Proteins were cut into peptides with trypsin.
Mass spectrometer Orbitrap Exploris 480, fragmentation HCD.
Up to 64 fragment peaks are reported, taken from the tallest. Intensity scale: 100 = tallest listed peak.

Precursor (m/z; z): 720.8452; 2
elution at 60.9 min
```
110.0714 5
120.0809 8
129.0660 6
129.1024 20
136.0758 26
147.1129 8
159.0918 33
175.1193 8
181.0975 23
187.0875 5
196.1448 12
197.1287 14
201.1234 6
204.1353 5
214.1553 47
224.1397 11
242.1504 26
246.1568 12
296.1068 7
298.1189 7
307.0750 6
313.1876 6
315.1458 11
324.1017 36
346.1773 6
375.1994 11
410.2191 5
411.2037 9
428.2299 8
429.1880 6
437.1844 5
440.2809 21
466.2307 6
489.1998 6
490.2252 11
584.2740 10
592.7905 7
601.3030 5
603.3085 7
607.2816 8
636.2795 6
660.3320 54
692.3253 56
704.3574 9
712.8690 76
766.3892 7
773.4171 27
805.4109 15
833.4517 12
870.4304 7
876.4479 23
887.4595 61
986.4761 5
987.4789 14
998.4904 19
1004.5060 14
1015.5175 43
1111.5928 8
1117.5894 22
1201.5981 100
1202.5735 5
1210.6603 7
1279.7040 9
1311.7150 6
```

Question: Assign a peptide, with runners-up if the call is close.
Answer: YC[Carbamidomethyl]IQALPEFDGK
Reliability: 99%
Other contenders: n/a

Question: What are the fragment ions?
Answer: {"692.3253": "y6", "324.1017": "b2", "136.0758": "imm(Y)", "876.4479": "y8", "1117.5894": "y10", "129.1024": "y1-H2O", "805.4109": "y7", "1004.5060": "y9", "987.4789": "y9-NH3", "120.0809": "imm(F)", "147.1129": "y1", "296.1068": "a2", "489.1998": "PEFD internal", "313.1876": "IQA internal", "466.2307": "y4", "636.2795": "b5", "204.1353": "y2", "437.1844": "b3"}

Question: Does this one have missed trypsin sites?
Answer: The peptide contains none.